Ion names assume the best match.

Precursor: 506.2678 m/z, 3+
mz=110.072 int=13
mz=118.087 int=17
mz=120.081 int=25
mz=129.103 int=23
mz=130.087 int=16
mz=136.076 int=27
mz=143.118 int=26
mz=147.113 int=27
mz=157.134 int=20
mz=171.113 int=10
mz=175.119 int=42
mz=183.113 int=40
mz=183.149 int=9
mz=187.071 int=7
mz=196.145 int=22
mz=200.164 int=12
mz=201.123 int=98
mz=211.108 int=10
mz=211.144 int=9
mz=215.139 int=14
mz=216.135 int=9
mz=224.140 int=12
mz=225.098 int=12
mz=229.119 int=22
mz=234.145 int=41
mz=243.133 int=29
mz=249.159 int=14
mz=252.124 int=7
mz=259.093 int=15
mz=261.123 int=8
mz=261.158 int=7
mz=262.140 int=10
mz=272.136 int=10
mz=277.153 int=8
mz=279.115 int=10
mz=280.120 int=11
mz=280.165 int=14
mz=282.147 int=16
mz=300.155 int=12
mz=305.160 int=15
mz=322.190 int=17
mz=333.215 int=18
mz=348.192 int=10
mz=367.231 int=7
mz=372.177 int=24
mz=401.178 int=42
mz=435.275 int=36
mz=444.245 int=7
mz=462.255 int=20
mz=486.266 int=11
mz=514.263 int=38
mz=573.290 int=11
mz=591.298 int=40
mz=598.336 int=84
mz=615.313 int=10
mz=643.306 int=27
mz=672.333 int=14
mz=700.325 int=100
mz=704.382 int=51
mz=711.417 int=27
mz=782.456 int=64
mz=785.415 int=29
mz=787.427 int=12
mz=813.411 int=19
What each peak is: y1 +K = 147.113, y2 +S = 234.145, y3 +V = 333.215, y4 +E = 462.255, y5 +E = 591.298, y6 +L = 704.382, b2 +RD = 272.136, b3 +E = 401.178, b4 +L = 514.263, b5 +E = 643.306, b6 +G = 700.325, b7 +I = 813.411, y1-H2O = 129.103, y1-NH3 = 130.087, y2-H2O = 216.135, y4-H2O = 444.245, y5-H2O = 573.290, y12-NH3++ = 672.333, a4 = 486.266, a5 = 615.313, a7 = 785.415, internal-ELE = 372.177
Peptide matches: {"RDELEGILEEVSK": "99%"}
PTMs: none
Formula: C64H109N17O25
Calculated mass: 1515.7781 Da
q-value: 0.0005
Protein: Non-muscle myosin heavy chain II (nmy-2, Q22869)
Protein positions: 927-939
Precursor neutral mass: 1515.782 Da
Stretches of unproven order: R1-D2
Probable co-eluting peptide: EVALYLFR (2+, m/z 505.79): y1 = 175.119, b2 = 229.119, b3 = 300.155, y2 = 322.190, y3 = 435.275, y4 = 598.336, y5 = 711.417, y6 = 782.456

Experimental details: The study's record names Caenorhabditis elegans and Homo sapiens. Cleaved with trypsin. Spectra were acquired by HCD fragmentation; the instrument was Q Exactive HF.